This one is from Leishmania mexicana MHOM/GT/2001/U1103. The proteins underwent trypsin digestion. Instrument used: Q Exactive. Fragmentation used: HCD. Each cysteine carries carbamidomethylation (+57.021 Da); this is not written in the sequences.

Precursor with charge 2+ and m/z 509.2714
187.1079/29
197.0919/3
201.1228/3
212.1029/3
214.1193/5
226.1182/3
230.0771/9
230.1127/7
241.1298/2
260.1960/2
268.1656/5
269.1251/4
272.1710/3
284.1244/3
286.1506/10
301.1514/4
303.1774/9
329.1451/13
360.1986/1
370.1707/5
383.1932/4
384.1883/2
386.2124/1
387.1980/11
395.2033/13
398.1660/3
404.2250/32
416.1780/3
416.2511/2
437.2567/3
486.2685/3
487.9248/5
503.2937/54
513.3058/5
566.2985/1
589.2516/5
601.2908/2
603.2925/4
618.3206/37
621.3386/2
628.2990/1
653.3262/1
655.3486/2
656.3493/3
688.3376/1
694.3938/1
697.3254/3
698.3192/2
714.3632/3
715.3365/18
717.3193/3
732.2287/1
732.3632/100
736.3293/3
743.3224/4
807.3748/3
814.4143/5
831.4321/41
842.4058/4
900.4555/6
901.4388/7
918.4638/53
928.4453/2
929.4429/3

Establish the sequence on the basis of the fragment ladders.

At charge 2+, a precursor m/z of 509.2714 gives a neutral mass of 1016.528 Da.

Reading from the C-terminal end, the y series starts at water plus a proton (19.018):
y2 303.1774: +284.1596 = possibly Q + R
y3 404.2250: +101.0476 = T
y4 503.2937: +99.0687 = V
y5 618.3206: +115.0269 = D
y6 732.3632: +114.0426 = N
y7 831.4321: +99.0689 = V
y8 918.4638: +87.0317 = S
Whole peptide (MH+) minus the last y ion: 99.07 = V

Partial sequence: VSVNDVT<284.1596>.

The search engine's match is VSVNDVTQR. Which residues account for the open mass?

284.1596 = QR (calculated 284.160)
Total: 1016.525 Da calculated, 1016.528 Da from the precursor.

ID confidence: 99%
Ion assignments: {"y2 +QR": 303.1774, "y3 +T": 404.2250, "y4 +V": 503.2937, "y5 +D": 618.3206, "y6 +N": 732.3632, "y7 +V": 831.4321, "y8 +S": 918.4638, "b2 +VS": 187.1079, "y2-NH3": 286.1506, "y3-H2O": 386.2124, "y3-NH3": 387.1980, "y4-NH3": 486.2685, "y5-NH3": 601.2908, "y5-NH3^2": 301.1514, "y6-NH3": 715.3365, "y8-H2O": 900.4555, "y8-NH3": 901.4388, "b3-H2O": 268.1656, "b4-NH3": 383.1932, "int(VT)": 201.1228, "int(TQ-H2O)": 212.1029, "int(VN)": 214.1193, "int(ND)": 230.0771, "int(TQ)": 230.1127, "int(VND)": 329.1451, "int(SVND)": 416.1780}